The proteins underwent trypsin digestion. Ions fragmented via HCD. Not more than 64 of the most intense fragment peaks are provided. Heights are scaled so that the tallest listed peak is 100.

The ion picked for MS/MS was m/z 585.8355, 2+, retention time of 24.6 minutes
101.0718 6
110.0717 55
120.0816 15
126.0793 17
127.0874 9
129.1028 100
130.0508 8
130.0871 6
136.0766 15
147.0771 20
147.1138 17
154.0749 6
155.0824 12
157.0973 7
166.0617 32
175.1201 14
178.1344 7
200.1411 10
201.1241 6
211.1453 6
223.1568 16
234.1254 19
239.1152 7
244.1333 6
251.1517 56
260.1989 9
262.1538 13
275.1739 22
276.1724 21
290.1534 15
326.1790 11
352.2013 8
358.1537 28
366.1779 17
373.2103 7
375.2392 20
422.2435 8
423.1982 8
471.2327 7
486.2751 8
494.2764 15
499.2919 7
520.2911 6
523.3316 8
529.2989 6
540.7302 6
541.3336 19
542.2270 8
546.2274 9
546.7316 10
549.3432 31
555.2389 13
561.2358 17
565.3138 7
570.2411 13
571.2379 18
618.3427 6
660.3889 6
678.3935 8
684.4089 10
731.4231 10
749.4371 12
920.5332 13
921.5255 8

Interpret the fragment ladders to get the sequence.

The uncharged mass of the precursor at m/z 585.8355 (2+) is 1169.656 Da.

From a start of water plus a proton (19.018), the y ions read from the C-terminal end:
y1 147.0771: +128.0593 = Q
y2 275.1739: +128.0968 = K
y3 422.2435: +147.0696 = F
y? 920.5332: +498.2897 = a stretch that the mass alone does not identify
Whole peptide (MH+) minus the last y ion: 250.13 = a gap consistent with H + L/I

b series, N-terminal end first, starting from the mass of a proton (1.007):
b2 251.1517: +250.1444 = a gap consistent with H + L/I
b3 352.2013: +101.0496 = T
b5 494.2764: +142.0751 = maybe A + A
b7 678.3935: +184.1171 = a gap consistent with A + L/I
b8 749.4371: +71.0436 = A
Step from the final b ion to the whole peptide (MH+ - H2O): 403.22 = a stretch that the mass alone does not identify

Result: (250.1444 Da)T(142.0751 Da)(184.1171 Da)AFKQ, incomplete where a mass is shown.

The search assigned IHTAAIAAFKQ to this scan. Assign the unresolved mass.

The gap of 250.1444 is IH, calculated 250.143.
The gap of 142.0751 is AA, calculated 142.074.
The gap of 184.1171 is IA, calculated 184.121.
Total: 1169.656 Da calculated, 1169.656 Da from the precursor.

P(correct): 99%
Explained peaks:
101.0718 → immonium Q
110.0717 → immonium H
120.0816 → immonium F
130.0508 → y1-NH3+
147.0771 → y1+
223.1568 → a2+
244.1333 → internal-TAA
251.1517 → b2+
275.1739 → y2+
290.1534 → internal-AAF
352.2013 → b3+
422.2435 → y3+
494.2764 → b5+
520.2911 → y10-H2O++
529.2989 → y10++
660.3889 → b7-H2O+
678.3935 → b7+
731.4231 → b8-H2O+
749.4371 → b8+
920.5332 → y9+